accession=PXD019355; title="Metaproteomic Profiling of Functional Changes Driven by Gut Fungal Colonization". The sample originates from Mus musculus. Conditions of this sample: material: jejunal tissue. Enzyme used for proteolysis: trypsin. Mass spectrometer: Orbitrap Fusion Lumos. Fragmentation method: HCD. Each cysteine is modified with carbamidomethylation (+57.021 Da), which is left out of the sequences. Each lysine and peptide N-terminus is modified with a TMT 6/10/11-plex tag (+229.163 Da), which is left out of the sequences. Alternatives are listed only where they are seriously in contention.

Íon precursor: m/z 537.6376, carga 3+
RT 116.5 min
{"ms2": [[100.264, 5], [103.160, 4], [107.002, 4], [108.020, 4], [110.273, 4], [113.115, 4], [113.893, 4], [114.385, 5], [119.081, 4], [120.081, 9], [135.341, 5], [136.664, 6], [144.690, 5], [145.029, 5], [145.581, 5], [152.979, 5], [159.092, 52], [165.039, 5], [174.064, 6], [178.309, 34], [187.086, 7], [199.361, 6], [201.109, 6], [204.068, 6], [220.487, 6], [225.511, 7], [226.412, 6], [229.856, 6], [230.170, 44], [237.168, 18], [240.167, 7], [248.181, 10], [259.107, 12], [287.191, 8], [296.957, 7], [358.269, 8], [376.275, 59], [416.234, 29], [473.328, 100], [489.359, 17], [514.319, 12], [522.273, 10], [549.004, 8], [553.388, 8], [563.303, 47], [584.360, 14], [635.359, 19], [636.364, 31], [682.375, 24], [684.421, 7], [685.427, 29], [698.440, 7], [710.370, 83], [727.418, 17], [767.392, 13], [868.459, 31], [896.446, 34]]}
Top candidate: GEFFWLEPK [firm, 99%]
Formula: C74[13C]8H117N13[15N]2O18
Theoretical neutral mass: 1609.8910 Da
Bond coverage: 7 of 8
Taxon: Mus musculus
Annotation:
- 376.275: y1
- 473.328: y2
- 237.168: y2++
- 287.191: b1
- 416.234: b2
- 563.303: b3
- 710.370: b4
- 896.446: b5
- 584.360: y3-H2O
- 682.375: a4
- 868.459: a5
- 120.081: imm F
- 159.092: imm W
- 230.170: cleaved tag